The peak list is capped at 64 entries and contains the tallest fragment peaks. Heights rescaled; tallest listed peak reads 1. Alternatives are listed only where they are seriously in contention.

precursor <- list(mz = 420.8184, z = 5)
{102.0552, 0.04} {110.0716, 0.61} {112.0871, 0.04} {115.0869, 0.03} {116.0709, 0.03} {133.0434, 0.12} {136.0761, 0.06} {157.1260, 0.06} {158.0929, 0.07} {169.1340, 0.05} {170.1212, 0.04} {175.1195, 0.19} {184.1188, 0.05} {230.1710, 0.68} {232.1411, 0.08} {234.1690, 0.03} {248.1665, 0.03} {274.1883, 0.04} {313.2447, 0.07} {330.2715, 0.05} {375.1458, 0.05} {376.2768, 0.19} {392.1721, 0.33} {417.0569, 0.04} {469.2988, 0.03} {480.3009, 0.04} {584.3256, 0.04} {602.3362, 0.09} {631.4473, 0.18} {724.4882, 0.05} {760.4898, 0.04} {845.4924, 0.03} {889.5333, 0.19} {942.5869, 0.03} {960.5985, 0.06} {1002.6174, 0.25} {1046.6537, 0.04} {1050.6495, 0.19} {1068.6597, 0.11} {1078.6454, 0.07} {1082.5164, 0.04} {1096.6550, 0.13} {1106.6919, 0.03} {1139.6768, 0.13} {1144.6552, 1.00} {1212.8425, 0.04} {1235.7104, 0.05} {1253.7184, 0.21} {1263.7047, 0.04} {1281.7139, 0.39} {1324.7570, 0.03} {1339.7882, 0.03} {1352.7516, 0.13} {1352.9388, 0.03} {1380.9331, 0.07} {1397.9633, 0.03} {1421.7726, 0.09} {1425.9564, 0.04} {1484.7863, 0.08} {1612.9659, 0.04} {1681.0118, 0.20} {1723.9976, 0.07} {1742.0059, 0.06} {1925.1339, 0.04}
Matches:
- [+229.1629]-HK[+229.1629]ASFDHAC[+57.0215]PVC[+57.0215]GR (99%)
Mods: a TMT 6/10/11-plex tag on the N-terminus, a TMT 6/10/11-plex tag on K2, carbamidomethylation on C9 and carbamidomethylation on C12 | Elemental formula: C84[13C]8H144N26[15N]2O24S2 | Explained intensity: 55% | Bonds covered: 8 of 13 | Source protein: Zinc finger protein 219 (ZNF219, Q9P2Y4) | Species: Homo sapiens | Precursor neutral mass: 2099.056 Da
Fragment annotation: b6 at 1144.66, tag ion at 230.17, imm H at 110.07, b7 at 1281.71, y3 at 392.17, a7 at 1253.72, y1 at 175.12, b8 at 1352.75, imm C(cam) at 133.04, y2 at 232.14, y1-NH3 at 158.09, b2 at 724.49, b1(2+) at 184.12, y3-NH3 at 375.15, b7-H2O at 1263.70, imm R-NH3 at 112.09, a8 at 1324.76

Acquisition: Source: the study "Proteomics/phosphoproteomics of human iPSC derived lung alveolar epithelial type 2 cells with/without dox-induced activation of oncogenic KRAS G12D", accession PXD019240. Biological source: Homo sapiens. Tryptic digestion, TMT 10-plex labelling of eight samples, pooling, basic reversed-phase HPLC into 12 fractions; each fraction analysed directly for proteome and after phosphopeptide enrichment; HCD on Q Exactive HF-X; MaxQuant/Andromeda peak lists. Sample conditions: strain: iPSC line with NKX2-1 GFP and SFTPC tdTomato reporters; material: iPSC-derived alveolar epithelial type 2 cells; genotype: doxycycline-inducible KRAS G12D in AAVS1; extract: whole proteome; tmt mix: doxycycline vs vehicle. The proteins had been digested by trypsin. Run on Q Exactive HF-X. These are deconvoluted peaks, so an ion of higher charge, the precursor included, can appear at its 1+ m/z.